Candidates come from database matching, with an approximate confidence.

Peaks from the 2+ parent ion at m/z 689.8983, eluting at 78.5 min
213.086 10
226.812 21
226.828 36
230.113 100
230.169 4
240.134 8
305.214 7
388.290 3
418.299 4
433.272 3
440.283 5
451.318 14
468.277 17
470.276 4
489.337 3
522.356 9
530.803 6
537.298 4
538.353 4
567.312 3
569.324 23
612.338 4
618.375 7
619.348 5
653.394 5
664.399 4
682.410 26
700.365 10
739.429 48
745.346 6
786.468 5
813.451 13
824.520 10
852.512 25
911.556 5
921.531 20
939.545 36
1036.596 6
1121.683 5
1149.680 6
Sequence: (tmtpro)-YTIGISPIPN, 99%
Elemental formula: C58[13C]7H104N12[15N]2O18; Calculated mass: 1377.7829 Da; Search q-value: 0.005; Termini: one end was not made by the enzyme; Stretches of unproven order: P9-N10
Assignments: 230.113: y2; 739.429: b4; 939.545: b6; 682.410: b3; 852.512: b5; 569.324: b2; 921.531: b6-H2O; 468.277: b1; 824.520: a5; 213.086: y2-NH3; 305.214: intact tag; 1149.680: b8; 1036.596: b7; 440.283: a1; 1121.683: a8; 664.399: b3-H2O

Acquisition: Enzyme: trypsin. Source instrument: Orbitrap Fusion Lumos.